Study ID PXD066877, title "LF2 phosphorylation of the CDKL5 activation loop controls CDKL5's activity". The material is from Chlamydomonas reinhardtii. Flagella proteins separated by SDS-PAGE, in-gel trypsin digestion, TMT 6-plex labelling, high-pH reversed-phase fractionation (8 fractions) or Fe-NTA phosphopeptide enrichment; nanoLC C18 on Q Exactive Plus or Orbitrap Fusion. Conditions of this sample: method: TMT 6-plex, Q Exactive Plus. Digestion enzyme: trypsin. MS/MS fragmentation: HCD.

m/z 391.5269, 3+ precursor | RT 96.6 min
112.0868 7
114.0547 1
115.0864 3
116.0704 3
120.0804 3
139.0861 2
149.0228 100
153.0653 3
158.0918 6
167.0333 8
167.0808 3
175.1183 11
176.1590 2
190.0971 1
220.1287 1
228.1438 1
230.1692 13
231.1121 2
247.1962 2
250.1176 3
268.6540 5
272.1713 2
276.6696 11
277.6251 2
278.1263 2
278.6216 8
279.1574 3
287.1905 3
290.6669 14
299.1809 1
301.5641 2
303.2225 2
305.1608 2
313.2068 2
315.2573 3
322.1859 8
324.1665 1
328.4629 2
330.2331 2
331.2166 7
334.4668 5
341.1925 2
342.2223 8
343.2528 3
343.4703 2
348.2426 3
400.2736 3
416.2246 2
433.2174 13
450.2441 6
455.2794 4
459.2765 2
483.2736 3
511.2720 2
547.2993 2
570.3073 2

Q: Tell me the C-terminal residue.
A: That is arginine (R).

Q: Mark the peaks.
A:
230.1692 → intact tag
433.2174 → y3-NH3
175.1183 → y1
322.1859 → y2
112.0868 → immonium R-NH3
331.2166 → b1
158.0918 → y1-NH3
450.2441 → y3
120.0804 → immonium F
547.2993 → y4
459.2765 → b2
305.1608 → y2-NH3
303.2225 → a1

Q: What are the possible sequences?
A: [+229.1629]-TQS[+79.9663]PQFR
Certainty: confident, 99%

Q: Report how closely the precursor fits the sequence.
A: That is an error of -0.1 ppm, since the calculated m/z is 391.5269.

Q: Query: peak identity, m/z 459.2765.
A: m/z 459.2765 is assigned as b2, that is, the first 2 residues (TQ), charge 1+.

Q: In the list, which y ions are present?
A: y1, y2, y3 and y4.

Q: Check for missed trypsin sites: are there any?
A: No, none.